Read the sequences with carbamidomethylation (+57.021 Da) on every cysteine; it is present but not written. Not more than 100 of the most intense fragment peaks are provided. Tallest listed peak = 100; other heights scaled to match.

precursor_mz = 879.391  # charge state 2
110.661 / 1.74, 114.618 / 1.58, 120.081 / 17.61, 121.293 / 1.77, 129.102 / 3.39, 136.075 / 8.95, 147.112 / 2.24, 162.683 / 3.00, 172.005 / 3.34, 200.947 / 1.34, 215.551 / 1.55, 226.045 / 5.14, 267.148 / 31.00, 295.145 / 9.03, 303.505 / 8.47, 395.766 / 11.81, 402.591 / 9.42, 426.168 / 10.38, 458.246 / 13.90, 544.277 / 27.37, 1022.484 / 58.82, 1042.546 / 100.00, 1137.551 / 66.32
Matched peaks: 147.11 -> y1, 544.28 -> y4, 1022.48 -> y8, 295.15 -> b2, 129.10 -> y1-H2O, 267.15 -> a2, 426.17 -> int FYD, 120.08 -> imm. F, 136.08 -> imm. Y
Plausible peptides:
#1 FFYDYSLYDSYFK, probability 0.90
Modified residues: none
Molecular formula: C89H108N14O24
Monoisotopic mass: 1756.7661 Da
Explained intensity: 42%
Cleavages seen: 4 of 12
Source protein: Uncharacterized protein (CHLRE_09g395350v5, A0A2K3DD83)
Residues: 16-28
Neutral mass: 1756.767 Da
Residues the ladder does not order: Y3-Y5, S6-D9, S10-F12

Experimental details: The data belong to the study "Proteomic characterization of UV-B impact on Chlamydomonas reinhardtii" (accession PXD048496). In terms of species, the sample is from Chlamydomonas reinhardtii. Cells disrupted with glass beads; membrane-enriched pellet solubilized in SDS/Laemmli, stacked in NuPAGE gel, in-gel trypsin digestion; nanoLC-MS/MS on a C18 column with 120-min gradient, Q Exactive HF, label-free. Experimental condition: material: cells, membrane-enriched pellet; treatment: control (UV-B blocked); time: 16 h; medium: High Salt Medium. The proteins had been digested by trypsin. Data acquired on Q Exactive HF.